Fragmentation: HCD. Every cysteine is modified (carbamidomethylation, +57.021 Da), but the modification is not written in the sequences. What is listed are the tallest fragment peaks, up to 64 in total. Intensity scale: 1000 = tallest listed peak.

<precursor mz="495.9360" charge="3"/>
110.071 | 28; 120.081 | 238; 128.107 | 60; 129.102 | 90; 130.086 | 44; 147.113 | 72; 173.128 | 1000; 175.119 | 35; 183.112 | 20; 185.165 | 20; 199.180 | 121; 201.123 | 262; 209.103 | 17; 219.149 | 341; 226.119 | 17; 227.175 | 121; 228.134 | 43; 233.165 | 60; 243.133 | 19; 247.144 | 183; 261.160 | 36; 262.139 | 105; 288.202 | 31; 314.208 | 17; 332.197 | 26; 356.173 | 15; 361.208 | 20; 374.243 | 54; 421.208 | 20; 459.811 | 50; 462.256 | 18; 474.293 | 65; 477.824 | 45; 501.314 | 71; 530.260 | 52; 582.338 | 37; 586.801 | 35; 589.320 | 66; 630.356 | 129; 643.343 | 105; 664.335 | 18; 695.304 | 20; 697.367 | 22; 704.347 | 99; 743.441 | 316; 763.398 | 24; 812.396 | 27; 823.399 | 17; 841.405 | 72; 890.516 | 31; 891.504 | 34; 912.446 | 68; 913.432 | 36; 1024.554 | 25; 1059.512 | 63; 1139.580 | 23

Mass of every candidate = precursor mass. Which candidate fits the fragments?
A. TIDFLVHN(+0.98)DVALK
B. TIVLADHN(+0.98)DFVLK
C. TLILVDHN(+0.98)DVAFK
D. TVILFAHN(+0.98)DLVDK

D
Matched ions (b and y): 1 for A, 5 for B, 2 for C and 15 for D.

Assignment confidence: 99%
Annotation: imm H at 110.071, imm F at 120.081, y(1)-H2O at 129.102, y(1)-NH3 at 130.086, y(1) at 147.113, a(2) at 173.128, b(2)-H2O at 183.112, internal-IL-CO at 199.180, b(2) at 201.123, internal-AH at 209.103, internal-IL at 227.175, internal-LF-CO at 233.165, internal-LF at 261.160, y(2) at 262.139, b(3) at 314.208, internal-LFA at 332.197, internal-FAH at 356.173, y(3) at 361.208, internal-ILF at 374.243, y(7)^2+ at 421.208, y(12)^3+ at 462.256, y(4) at 474.293, y(9)^2+ at 530.260, y(10)^2+ at 586.801, y(5) at 589.320, y(11)^2+ at 643.343, y(6) at 704.347, y(7)-H2O at 823.399, y(7) at 841.405, y(8) at 912.446, y(9) at 1059.512